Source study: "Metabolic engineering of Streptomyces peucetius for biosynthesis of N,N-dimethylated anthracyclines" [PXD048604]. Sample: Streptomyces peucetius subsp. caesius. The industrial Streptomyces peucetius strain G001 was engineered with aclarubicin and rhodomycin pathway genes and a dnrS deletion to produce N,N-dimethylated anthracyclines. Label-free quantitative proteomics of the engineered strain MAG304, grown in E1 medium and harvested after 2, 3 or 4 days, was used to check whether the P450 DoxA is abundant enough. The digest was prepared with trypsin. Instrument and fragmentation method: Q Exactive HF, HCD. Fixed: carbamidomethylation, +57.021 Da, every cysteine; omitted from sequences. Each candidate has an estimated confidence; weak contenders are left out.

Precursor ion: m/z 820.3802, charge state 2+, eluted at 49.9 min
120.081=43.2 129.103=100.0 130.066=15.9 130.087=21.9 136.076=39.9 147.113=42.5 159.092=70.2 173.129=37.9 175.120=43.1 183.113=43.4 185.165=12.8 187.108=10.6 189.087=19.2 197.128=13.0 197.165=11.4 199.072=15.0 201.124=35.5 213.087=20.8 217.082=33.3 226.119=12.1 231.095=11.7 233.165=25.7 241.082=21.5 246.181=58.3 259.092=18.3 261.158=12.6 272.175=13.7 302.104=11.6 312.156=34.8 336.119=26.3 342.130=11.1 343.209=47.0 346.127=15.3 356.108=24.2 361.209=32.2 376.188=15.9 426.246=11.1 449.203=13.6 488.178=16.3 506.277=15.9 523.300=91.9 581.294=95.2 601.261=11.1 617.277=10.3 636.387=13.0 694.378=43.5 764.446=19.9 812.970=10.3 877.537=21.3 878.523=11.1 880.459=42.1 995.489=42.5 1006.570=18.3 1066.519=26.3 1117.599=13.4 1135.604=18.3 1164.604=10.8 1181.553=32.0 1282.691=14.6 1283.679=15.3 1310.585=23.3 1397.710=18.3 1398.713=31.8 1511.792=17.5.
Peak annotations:
147.113 → y1 +K
246.181 → y2 +V
361.209 → y3 +D
581.294 → y5 +GY
694.378 → y6 +L
880.459 → y7 +W
995.489 → y8 +D
1066.519 → y9 +A
1181.553 → y10 +D
1310.585 → y11 +E
201.124 → b2 +LS
129.103 → y1-18
130.087 → y1-17
183.113 → b2-18
312.156 → b3-18
173.129 → a2
189.087 → internal SE-28
199.072 → internal SE-18
217.082 → internal SE
241.082 → internal EE-18
259.092 → internal EE
336.119 → internal GYD
346.127 → internal SEE
449.203 → internal LGYD
488.178 → internal DADW
136.076 → immonium Y
159.092 → immonium W
Peptide call: LSEEDADWLGYDVK
Est. probability: 0.99
Mods: none
Chemical formula: C73H106N16O27
Error: +2.8 ppm
Matched intensity: 58%
Cleavages seen: 11 of 13
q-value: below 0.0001
Precursor neutral mass: 1638.746 Da
Residues the ladder does not order: L1-S2, G10-Y11
Probably mixed in: KLDFEEIQIPPGPR (2+), giving y1 175.120, y4 426.246, y5 523.300, y6 636.387, y7 764.446, y9 1006.570, y12 1397.710